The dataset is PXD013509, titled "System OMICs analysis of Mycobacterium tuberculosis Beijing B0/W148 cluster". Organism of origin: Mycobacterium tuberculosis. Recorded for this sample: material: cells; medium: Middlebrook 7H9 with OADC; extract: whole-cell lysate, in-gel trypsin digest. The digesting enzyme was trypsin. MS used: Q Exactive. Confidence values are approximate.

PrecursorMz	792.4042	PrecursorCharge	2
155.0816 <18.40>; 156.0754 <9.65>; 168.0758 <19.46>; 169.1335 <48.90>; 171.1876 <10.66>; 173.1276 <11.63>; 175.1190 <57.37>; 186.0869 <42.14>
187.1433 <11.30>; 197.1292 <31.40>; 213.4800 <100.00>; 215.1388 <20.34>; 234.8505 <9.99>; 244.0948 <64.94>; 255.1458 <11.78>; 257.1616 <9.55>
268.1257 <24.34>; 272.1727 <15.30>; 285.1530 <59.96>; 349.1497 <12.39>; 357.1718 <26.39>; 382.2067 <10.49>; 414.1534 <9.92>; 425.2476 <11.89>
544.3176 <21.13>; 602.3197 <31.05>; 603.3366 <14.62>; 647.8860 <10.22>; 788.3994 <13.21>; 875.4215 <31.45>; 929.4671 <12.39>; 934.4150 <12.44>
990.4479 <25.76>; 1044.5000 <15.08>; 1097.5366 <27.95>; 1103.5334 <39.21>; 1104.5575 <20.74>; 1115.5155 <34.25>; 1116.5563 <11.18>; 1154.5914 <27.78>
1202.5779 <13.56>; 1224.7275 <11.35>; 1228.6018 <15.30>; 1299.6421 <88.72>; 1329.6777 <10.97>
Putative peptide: QGVPVLDGTDAEGVAR
Match confidence: firm, 99%
PTMs: none
Calculated monoisotopic mass: 1582.7951 Da
Precursor mass error: -0.8 ppm
Explained intensity: 40%
Backbone bonds with an ion: 8 of 15
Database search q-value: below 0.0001
Organism: Mycobacterium tuberculosis
Measured neutral mass: 1582.794 Da
Residues whose order the peaks leave open: Q1-G2, G8-D10, A11-A15
Peak identities:
| m/z | ion |
|---|---|
| 175.1190 | y1 |
| 602.3197 | y6 |
| 875.4215 | y9 |
| 990.4479 | y10 |
| 1103.5334 | y11 |
| 1202.5779 | y12 |
| 1299.6421 | y13 |
| 186.0869 | b2 |
| 285.1530 | b3 |
| 382.2067 | b4 |
| 168.0758 | b2-18 |
| 268.1257 | b3-17 |
| 257.1616 | a3 |